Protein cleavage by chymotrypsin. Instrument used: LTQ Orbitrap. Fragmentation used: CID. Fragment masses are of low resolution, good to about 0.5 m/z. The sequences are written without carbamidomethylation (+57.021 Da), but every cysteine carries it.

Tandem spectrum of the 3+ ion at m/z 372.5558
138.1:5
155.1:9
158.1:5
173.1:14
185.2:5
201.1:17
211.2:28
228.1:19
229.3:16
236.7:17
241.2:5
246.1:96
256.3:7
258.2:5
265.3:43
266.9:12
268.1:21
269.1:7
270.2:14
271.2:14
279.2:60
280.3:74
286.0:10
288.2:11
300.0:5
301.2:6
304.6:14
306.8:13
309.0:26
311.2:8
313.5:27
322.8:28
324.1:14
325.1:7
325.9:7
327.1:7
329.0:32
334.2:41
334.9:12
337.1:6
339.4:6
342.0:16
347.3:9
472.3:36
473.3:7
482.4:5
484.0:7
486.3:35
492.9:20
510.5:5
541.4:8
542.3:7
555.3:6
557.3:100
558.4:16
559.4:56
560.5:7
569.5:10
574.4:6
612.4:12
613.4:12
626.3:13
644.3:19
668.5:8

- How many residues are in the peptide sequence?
  10 residues.

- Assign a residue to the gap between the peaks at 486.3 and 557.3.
  Gap: 71.0 | Match: alanine (A) | Residue mass: 71.0

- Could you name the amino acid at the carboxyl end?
  Leucine or isoleucine [L/I].

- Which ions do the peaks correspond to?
  557.3: b5+
280.3: y5++
279.2: b5++
559.4: y5+
472.3: y4+
486.3: b4+
329.0: b9+++
322.8: b6++
492.9: b9++
644.3: b6+
236.7: y4++
558.4: b5+ M+1
270.2: y2-H2O+ or b5-H2O++
626.3: b6-H2O+
288.2: y2+
560.5: y5+ M+1
473.3: y4+ M+1
258.2: b2+
241.2: b2-NH3+

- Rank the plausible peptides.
    TRDLASIARL (near certain, 99%)

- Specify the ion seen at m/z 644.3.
  Peak m/z 644.3 -> b6+: the first 6 residues (TRDLAS), charge 1+.

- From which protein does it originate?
  Thrombospondin-1 (THBS1, P07996), residues 188 to 197.

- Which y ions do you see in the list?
  y2, y4 and y5.